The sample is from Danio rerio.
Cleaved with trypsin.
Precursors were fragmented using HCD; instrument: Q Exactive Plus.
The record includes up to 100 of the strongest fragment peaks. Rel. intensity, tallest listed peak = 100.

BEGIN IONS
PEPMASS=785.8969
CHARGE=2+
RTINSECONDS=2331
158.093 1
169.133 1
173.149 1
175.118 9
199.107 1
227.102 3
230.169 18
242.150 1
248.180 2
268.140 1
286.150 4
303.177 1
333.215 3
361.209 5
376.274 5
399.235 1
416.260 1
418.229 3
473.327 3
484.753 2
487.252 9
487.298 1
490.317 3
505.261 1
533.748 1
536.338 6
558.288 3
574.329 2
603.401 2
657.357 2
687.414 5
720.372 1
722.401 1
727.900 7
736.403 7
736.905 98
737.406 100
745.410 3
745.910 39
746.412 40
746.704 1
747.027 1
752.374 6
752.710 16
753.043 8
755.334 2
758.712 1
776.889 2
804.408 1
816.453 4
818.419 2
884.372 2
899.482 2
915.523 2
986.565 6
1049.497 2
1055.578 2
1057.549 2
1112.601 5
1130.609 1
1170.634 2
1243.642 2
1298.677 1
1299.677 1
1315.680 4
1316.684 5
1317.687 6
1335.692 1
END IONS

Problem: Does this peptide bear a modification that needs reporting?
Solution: Yes, this peptide has a TMT 6/10/11-plex tag on the N-terminus and phosphorylation on S3.

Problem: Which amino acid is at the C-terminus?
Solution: Arginine [R].

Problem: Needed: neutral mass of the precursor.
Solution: 1569.779 Da, from (m/z − 1.00728) × 2.

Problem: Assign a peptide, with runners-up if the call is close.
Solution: (+229.16)-MGS(+79.97)AVEISALQR
Match confidence: 99%
Runners-up: none

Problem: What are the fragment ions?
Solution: 158.093 y1-17, 175.118 y1, 230.169 tag ion, 286.150 y2-17, 303.177 y2, 333.215 a1, 361.209 b1, 399.235 y3-17, 416.260 y3, 418.229 b2, 487.252 b3-98, 487.298 y4, 558.288 b4-98, 574.329 y5, 657.357 b5-98, 687.414 y6, 736.905 prec-98^2, 737.406 prec-98^2 13C, 755.334 b5, 776.889 prec-18^2, 816.453 y7, 884.372 b6, 899.482 b7-98, 915.523 y8, 986.565 y9, 1055.578 y10-98, 1057.549 b9-98, 1112.601 y11-98, 1170.634 b10-98

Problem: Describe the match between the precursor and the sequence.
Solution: The calculated m/z equals 785.8967; accordingly, the error equals +0.2 ppm.

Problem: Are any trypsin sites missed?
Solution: There are none.

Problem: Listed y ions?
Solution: y1, y2, y3, y4, y5, y6, y7, y8 and y9.